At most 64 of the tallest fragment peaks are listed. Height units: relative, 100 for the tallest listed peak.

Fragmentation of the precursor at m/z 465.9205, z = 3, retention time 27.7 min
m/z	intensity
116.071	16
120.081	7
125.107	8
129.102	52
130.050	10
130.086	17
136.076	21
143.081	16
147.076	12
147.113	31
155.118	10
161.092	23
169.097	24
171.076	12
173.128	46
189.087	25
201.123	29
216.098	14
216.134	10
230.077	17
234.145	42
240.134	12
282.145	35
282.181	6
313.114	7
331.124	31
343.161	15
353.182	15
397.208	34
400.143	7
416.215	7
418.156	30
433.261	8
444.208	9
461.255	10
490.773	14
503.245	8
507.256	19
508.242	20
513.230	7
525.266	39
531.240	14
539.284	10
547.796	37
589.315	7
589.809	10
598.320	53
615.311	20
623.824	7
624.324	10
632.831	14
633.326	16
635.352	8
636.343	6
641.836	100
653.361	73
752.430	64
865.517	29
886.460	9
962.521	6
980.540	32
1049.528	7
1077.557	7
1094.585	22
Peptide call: LSTNDLVKQYSK, probability 99%
PTMs: none | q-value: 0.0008 | Measured neutral mass: 1394.740 Da | Stretches of unproven order: none
Marked peaks:
129.102,y1-H2O
130.086,y1-NH3
136.076,imm(Y)
147.113,y1
161.092,internal ST-CO
171.076,internal ST-H2O
173.128,a2
189.087,internal ST
201.123,b2
216.098,internal TN
216.134,y2-H2O
230.077,internal ND
234.145,y2
313.114,internal TND-H2O
331.124,internal TND
343.161,internal NDL
397.208,y3
416.215,b4
418.156,internal STND
433.261,y7 2+
444.208,internal TNDL
490.773,y8 2+
503.245,a5
507.256,y4-H2O
508.242,y4-NH3
513.230,b5-H2O
525.266,y4
531.240,b5
539.284,y9-NH3 2+
547.796,y9 2+
589.315,y10-H2O 2+
589.809,y10-NH3 2+
598.320,y10 2+
632.831,y11-H2O 2+
633.326,y11-NH3 2+
635.352,y5-H2O
641.836,y11 2+
653.361,y5
752.430,y6
865.517,y7
962.521,y8-H2O
980.540,y8
1077.557,y9-NH3
1094.585,y9

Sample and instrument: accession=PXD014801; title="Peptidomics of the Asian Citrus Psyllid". Source species: Diaphorina citri. The study develops methods to extract endogenous peptides from the Asian citrus psyllid, the insect vector of the bacteria causing Huanglongbing, and describes its native peptidome with a focus on candidate neuropeptides. Phenol, chloroform/methanol and TCA/acetone extraction methods were compared. Undigested sample; no protease applied. Mass spectrometer: Orbitrap Fusion Lumos.